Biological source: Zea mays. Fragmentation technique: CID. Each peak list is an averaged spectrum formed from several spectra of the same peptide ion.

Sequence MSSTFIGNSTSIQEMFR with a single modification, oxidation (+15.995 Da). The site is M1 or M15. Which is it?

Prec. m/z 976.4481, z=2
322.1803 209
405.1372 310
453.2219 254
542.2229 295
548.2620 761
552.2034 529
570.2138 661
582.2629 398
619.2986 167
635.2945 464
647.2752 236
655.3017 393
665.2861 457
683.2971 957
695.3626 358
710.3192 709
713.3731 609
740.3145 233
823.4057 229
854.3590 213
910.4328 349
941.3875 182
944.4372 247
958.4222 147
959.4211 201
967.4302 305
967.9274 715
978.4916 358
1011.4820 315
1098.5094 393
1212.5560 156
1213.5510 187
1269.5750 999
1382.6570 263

Assigned site M1: M[Oxidation]SSTFIGNSTSIQEMFR. The evidence from b6 at 683.2971, y5 at 710.3192 and y11 at 1269.5750 fits M1 and not M15.

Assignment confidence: confident, 99%
Assigned peaks: 322.1803 is y2, 405.1372 is b4-H2O, 453.2219 is y3, 542.2229 is a5, 552.2034 is b5-H2O, 570.2138 is b5, 582.2629 is y4, 619.2986 is b6-CH4SO, 635.2945 is y11(2+), 655.3017 is a6, 665.2861 is b6-H2O, 683.2971 is b6, 710.3192 is y5, 740.3145 is b7, 823.4057 is y6, 854.3590 is b8, 910.4328 is y7, 941.3875 is b9, 944.4372 is precursor-CH4SO(2+), 967.4302 is precursor-H2O(2+), 967.9274 is precursor-NH3(2+), 1011.4820 is y8, 1098.5094 is y9, 1212.5560 is y10, 1213.5510 is y10 M+1, 1269.5750 is y11, 1382.6570 is y12